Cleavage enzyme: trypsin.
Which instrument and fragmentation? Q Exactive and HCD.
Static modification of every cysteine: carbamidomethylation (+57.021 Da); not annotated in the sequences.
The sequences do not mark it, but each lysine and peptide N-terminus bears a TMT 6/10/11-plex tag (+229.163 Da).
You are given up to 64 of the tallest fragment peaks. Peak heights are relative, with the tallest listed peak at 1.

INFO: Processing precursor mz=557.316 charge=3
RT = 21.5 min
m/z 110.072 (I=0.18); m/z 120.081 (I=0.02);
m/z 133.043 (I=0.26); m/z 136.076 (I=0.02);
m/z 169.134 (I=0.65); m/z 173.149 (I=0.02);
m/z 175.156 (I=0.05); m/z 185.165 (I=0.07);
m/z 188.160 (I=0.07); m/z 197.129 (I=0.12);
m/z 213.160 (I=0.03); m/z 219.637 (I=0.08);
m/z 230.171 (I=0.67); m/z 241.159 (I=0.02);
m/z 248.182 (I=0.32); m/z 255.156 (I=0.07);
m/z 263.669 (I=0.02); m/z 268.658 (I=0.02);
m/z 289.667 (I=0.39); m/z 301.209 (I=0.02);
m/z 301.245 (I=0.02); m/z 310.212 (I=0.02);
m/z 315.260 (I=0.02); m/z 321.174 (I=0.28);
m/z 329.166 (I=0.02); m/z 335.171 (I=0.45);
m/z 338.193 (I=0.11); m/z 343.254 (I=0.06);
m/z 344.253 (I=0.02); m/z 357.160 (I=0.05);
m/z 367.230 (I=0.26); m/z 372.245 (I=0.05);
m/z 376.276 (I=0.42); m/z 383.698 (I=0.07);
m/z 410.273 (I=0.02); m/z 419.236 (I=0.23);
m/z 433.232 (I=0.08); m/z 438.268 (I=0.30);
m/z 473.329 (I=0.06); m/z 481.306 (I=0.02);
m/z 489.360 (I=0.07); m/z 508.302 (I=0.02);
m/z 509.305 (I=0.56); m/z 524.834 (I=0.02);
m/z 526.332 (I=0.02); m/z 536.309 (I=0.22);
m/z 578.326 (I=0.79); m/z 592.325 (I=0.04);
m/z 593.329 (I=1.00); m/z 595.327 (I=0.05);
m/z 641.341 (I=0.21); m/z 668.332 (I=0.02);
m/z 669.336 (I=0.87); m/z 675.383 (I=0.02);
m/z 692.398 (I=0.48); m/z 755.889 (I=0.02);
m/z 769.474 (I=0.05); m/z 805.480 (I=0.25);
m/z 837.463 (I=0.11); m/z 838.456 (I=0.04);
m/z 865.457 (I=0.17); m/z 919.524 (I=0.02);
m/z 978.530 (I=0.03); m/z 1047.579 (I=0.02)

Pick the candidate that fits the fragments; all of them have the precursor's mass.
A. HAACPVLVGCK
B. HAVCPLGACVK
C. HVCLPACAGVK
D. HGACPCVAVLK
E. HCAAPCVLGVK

A = HAACPVLVGCK.

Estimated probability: 0.99
Marked peaks: [(110.072, "Imm-H"), (133.043, "Imm-C(cam)"), (169.134, "internal PV-CO"), (185.165, "internal VL-CO"), (197.129, "internal PV"), (213.160, "internal VL"), (219.637, "b2++"), (230.171, "whole tag"), (255.156, "b3++"), (268.658, "y2++"), (310.212, "internal PVL"), (335.171, "b4++"), (338.193, "y4-NH3++"), (357.160, "internal CPV"), (367.230, "b1"), (376.276, "y1"), (383.698, "b5++"), (410.273, "a2"), (433.232, "b6++"), (438.268, "b2"), (481.306, "a3"), (509.305, "b3"), (536.309, "y2"), (593.329, "y3"), (641.341, "a4"), (669.336, "b4"), (692.398, "y4"), (805.480, "y5"), (837.463, "a6"), (865.457, "b6")]